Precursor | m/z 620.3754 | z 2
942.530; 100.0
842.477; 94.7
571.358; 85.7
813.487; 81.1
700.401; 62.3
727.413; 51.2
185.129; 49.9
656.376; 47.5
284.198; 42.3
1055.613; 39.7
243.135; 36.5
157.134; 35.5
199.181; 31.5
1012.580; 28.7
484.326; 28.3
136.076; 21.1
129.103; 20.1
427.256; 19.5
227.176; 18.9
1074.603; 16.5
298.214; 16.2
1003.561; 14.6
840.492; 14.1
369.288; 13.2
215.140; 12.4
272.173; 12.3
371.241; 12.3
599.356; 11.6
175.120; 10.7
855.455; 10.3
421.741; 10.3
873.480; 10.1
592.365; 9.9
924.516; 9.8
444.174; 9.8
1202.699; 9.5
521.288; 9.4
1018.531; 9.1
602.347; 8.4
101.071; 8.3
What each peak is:
  175.12 y1
  571.36 y5
  700.40 y6
  813.49 y7
  942.53 y8
  1055.61 y9
  185.13 b2
  298.21 b3
  427.26 b4
  924.52 y8-H2O
  157.13 a2
  199.18 int(LI-CO)
  215.14 int(IE-CO)
  227.18 int(LI)
  243.14 int(IE)
Assignment: ALIEIEPVISR
Posterior probability: 90%
Mods: none
Molecular formula: C56H98N14O17
Source protein: L-seryl-tRNA(Sec) selenium transferase (selA, A0A1M6J5Z7)
Protein positions: 386-396
Observed mass: 1238.736 Da
Another precursor seems to contribute: IDQEAVKAYIAGDIVPR, 3+, precursor 620.01. Ions: y2 272.17, y3 371.24, y4 484.33, y5 599.36, y6 656.38, y7 727.41, y8 840.49, b8 855.46, y9 1003.56, b9 1018.53, y10 1074.60, y11 1202.70

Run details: Organism of origin: Desulfofundulus sp. TPOSR. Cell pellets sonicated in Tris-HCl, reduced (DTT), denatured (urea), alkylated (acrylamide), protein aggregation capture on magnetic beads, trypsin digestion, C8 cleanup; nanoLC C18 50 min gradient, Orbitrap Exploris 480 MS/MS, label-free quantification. Sample conditions: strain: TPOSR (DSM 110707); genome: GCF_011393055.1; material: cells; treatment: lactate (20 mM) as electron donor; time: mid-exponential phase. The proteins were cleaved with trypsin. The measurements used Orbitrap Exploris 480 as the mass spectrometer and HCD for fragmentation.